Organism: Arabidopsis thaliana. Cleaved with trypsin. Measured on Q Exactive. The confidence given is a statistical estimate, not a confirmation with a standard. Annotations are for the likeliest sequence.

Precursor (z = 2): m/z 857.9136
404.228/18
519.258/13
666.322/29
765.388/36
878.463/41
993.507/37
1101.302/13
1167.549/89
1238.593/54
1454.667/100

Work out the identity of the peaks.
ion	m/z
y4	404.228
y5	519.258
y6	666.322
y7	765.388
y8	878.463
y9	993.507
y10	1167.549
y11	1238.593
y13	1454.667

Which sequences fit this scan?
#1 FLSEAC[+71.0371]DLVFDAASR (0.90)

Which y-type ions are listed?
y4, y5, y6, y7, y8, y9, y10, y11 and y13.

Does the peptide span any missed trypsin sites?
Zero.

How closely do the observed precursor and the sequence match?
Error +5.5 ppm vs. calculated m/z 857.9089.